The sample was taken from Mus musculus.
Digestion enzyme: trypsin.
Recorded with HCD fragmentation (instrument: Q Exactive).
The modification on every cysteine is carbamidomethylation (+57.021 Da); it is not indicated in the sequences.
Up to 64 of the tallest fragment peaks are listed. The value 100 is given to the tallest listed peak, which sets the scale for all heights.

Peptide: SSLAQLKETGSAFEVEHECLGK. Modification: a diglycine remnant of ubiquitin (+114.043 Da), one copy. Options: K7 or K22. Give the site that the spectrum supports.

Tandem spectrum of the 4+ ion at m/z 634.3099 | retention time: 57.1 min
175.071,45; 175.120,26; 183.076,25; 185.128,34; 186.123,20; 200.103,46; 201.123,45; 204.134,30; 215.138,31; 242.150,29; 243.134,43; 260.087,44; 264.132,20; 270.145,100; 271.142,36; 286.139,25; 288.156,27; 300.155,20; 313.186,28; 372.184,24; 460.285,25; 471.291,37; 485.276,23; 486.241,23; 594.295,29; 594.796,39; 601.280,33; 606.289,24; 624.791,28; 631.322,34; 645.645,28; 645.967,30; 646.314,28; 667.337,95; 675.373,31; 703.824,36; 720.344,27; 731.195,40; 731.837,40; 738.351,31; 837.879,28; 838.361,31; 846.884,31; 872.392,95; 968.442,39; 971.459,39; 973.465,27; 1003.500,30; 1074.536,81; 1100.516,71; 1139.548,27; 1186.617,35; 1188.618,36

ion(s): y13 2+ at 731.837, y7 at 872.392 and y8 at 971.459 | fits: K7 | does not fit: K22. K7 is the modified position, so the peptide reads SSLAQLK(gg)ETGSAFEVEHECLGK.

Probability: 99%
Ion assignments:
mz,ion
204.13,y2
606.29,y5
372.18,y6 2+
872.39,y7
971.46,y8
486.24,y8 2+
1100.52,y9
731.84,y13 2+
846.88,y15 2+
645.65,y16 3+
175.07,b2
288.16,b3
186.12,y2-H2O
837.88,y15-H2O 2+
838.36,y15-NH3 2+
270.15,b3-H2O
313.19,internal-LAQ
485.28,internal-LK(gg)E